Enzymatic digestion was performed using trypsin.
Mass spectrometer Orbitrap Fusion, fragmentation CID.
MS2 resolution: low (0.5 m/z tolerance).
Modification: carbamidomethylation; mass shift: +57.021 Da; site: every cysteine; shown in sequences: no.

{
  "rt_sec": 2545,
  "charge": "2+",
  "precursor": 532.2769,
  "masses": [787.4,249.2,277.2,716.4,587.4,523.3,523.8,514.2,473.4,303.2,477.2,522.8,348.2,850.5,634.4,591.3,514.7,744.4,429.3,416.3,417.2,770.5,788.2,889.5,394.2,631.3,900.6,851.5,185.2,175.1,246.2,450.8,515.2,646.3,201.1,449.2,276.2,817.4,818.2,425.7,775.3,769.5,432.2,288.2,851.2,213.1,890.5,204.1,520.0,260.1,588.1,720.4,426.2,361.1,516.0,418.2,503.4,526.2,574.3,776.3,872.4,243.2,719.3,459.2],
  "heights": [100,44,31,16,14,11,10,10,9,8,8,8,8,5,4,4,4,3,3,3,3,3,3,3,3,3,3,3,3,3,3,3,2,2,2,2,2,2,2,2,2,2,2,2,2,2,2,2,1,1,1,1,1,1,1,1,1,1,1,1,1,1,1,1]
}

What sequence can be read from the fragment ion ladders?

A neutral mass of 1062.539 Da follows from the precursor at m/z 532.2769 with charge 2+.

The y-ion series, read from the C-terminus, with a start of 19.018 (water plus a proton):
y1 175.1: +156.1 = R
y2 303.2: +128.1 = K/Q
y3 416.3: +113.1 = L/I
y4 473.4: +57.1 = G
y5 587.4: +114.0 = N
y6 716.4: +129.0 = E
y7 787.4: +71.0 = A
y8 900.6: +113.2 = L/I
End of the y ladder to MH+: 162.9 = Y

b series from the N-terminal end, starting value H+ (1.007):
b2 277.2: +276.2 = a gap (could be E + F, or E + M(+15.99), or L/I + Y, in either order)
b3 348.2: +71.0 = A
b4 477.2: +129.0 = E
b5 591.3: +114.1 = N
b? 889.5: +298.2 = a stretch that the mass alone does not identify
Taking water and the last b ion from MH+ leaves 156.0 = R

YLAENGLQR matches; calculated mass 1062.546 Da. Telling L from I or K from Q takes more than these masses.

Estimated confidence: 99%
Peaks accounted for: y1+ = 175.1; a2+ = 249.2; b2+ = 277.2; y2+ = 303.2; b3+ = 348.2; y7++ = 394.2; y3+ = 416.3; y8++ = 450.8; y4+ = 473.4; b4+ = 477.2; precursor-H2O++ = 523.3; y5+ = 587.4; b5+ = 591.3; b6-NH3+ = 631.3; y6+ = 716.4; b7-NH3+ = 744.4; y7-NH3+ = 770.5; y7+ = 787.4; b8+ = 889.5; b8+ 13C = 890.5; y8+ = 900.6